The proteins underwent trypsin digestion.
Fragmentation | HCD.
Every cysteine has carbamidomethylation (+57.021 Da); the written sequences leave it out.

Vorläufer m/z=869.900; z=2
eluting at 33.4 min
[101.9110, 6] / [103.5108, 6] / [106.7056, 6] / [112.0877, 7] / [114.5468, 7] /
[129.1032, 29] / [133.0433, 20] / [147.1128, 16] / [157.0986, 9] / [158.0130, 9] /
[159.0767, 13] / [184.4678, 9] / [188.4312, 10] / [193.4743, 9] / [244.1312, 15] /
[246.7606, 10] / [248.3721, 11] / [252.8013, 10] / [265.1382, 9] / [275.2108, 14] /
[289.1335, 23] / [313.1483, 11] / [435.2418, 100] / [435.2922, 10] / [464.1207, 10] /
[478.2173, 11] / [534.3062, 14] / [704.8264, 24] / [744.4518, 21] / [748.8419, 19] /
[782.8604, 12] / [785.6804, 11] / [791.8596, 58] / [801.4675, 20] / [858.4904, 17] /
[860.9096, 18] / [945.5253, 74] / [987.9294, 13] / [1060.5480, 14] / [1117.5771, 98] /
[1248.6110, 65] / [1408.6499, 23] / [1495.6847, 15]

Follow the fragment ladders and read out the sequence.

Given a precursor m/z of 869.900 and a charge of 2+, the neutral mass equals 1737.785 Da.

y series, read from the C-terminus, beginning at water plus a proton (19.018):
y1 147.1128: +128.0950 = K
y2 275.2108: +128.0980 = K
y3 435.2418: +160.0310 = C(+57.02)
y4 534.3062: +99.0644 = V
y6 744.4518: +210.1456 = perhaps L/I + P (order unknown)
y7 801.4675: +57.0157 = G
y8 858.4904: +57.0229 = G
y9 945.5253: +87.0349 = S
y10 1060.5480: +115.0227 = D
y11 1117.5771: +57.0291 = G
y12 1248.6110: +131.0339 = M
y13 1408.6499: +160.0389 = C(+57.02)
y14 1495.6847: +87.0348 = S
Delta mass, final y ion to intact peptide (MH+): 243.11 = perhaps D + K, or G + W (order unknown)

Stepping through the b ions from the N-terminus, beginning from a proton (1.007):
b(n) 157.0986: +156.0913 = perhaps R, or G + V (order unknown)
b(n) 244.1312: +87.0326 = S

Result: (156.0913 Da)SSCMGDSGG(210.1456 Da)VCKK, incomplete where a mass is shown.

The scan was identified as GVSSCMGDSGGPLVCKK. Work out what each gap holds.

156.0913 = GV (calculated 156.090)
210.1456 = PL (calculated 210.137)
Its calculated mass is 1737.785 Da, and the precursor gives 1737.785.

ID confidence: 99%
Ion assignments: [(435.24, "y3"), (1117.58, "y11"), (945.53, "y9"), (1248.61, "y12"), (791.86, "y15²⁺"), (129.10, "a2"), (704.83, "y13²⁺"), (289.13, "internal CK"), (1408.65, "y13"), (744.45, "y6"), (801.47, "y7"), (133.04, "imm C(cam)"), (860.91, "p-H2O²⁺"), (858.49, "y8"), (147.11, "y1"), (1495.68, "y14"), (244.13, "b3"), (534.31, "y4"), (1060.55, "y10"), (275.21, "y2"), (782.86, "y15-H2O²⁺"), (313.15, "b4-H2O"), (157.10, "b2")]